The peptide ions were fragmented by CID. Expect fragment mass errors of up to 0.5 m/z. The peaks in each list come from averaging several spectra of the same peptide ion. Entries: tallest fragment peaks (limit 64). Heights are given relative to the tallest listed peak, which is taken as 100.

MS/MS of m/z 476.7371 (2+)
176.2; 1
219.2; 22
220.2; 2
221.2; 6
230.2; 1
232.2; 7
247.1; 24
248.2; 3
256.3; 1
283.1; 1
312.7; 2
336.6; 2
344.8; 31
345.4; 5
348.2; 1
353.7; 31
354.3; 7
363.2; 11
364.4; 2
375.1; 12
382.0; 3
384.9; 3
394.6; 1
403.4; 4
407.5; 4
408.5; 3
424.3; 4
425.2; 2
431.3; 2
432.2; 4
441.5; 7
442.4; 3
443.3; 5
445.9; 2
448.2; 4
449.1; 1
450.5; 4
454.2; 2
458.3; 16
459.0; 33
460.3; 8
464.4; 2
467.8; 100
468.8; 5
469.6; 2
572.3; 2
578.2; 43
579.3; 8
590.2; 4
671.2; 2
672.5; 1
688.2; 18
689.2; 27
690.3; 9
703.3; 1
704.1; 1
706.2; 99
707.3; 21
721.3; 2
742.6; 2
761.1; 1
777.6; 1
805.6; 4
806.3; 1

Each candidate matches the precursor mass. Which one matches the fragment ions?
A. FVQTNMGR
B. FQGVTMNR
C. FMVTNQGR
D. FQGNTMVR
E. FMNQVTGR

A
The number of matched b and y ions is 11 for A, 3 for B, 4 for C, 2 for D and 5 for E.

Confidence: 98%
Marked peaks: 219.2 a2; 232.2 y2; 247.1 b2; 344.8 y6-H2O 2+; 353.7 y6 2+; 363.2 y3; 364.4 y3 isotope; 375.1 b3; 448.2 a4; 458.3 b4-H2O; 467.8 precursor-H2O 2+; 572.3 b5-H2O; 578.2 y5; 579.3 y5 isotope; 590.2 b5; 688.2 y6-H2O; 689.2 y6-NH3; 690.3 y6-NH3 isotope; 703.3 b6-H2O; 706.2 y6; 707.3 y6 isotope; 721.3 b6